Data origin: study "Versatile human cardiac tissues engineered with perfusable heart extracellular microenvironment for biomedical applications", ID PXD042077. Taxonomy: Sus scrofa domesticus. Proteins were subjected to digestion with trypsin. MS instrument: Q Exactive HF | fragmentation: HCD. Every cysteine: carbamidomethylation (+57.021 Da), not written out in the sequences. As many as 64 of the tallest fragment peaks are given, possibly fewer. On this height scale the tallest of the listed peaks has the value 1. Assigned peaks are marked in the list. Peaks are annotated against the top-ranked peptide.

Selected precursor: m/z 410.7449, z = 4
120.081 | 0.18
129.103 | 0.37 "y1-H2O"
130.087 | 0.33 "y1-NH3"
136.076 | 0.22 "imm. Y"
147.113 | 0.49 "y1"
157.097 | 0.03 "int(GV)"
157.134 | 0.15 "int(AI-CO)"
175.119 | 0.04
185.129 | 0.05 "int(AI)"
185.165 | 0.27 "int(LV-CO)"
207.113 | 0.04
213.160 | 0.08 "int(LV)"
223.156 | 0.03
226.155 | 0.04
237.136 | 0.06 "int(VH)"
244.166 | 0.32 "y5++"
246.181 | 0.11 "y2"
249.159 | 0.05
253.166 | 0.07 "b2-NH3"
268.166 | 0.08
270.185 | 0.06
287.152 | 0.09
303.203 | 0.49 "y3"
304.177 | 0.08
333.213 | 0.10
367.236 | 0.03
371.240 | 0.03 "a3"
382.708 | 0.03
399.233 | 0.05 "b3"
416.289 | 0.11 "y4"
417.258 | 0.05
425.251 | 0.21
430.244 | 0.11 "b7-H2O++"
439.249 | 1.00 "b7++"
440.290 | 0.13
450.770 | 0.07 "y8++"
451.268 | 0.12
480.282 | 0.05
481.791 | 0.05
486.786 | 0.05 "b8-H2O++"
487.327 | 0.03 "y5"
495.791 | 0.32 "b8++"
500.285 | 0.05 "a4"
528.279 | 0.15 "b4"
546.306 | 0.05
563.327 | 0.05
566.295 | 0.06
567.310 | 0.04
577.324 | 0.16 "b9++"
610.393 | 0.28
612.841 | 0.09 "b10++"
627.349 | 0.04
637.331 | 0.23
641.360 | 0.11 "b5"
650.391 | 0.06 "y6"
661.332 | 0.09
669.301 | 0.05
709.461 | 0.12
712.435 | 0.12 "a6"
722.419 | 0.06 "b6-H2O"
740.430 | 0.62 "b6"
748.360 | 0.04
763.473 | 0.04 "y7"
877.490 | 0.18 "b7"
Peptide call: LREELVHIYAIGVK (prob. 0.99)
Modifications: none | Error: +2.9 ppm | Matched intensity: 72% | Cleavages seen: 11 of 13 | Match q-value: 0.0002 | Precursor neutral mass: 1638.950 Da | Stretches of unproven order: L1-E3